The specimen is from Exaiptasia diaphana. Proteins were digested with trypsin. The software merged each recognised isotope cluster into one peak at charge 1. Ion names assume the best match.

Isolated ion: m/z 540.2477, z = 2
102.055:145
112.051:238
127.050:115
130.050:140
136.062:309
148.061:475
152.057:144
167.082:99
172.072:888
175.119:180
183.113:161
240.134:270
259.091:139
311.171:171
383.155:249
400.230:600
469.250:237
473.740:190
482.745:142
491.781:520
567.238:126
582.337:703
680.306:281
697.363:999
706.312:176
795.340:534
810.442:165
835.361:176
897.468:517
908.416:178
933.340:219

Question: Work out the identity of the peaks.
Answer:
| m/z | ion |
|---|---|
| 175.119 | y1 |
| 400.230 | y3 |
| 680.306 | y5 |
| 795.340 | y6 |
| 908.416 | y7 |
| 172.072 | b2 |
| 469.250 | y4-H3PO4 |
| 582.337 | y5-H3PO4 |
| 697.363 | y6-H3PO4 |
| 810.442 | y7-H3PO4 |
| 383.155 | b4-NH3 |

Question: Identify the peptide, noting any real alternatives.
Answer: GNLDLS(ph)PQR (99%)

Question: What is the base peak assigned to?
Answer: m/z 697.363 corresponds to y6-H3PO4, i.e. the last 6 residues (DLSPQR), charge 1+ after loss of phosphoric acid.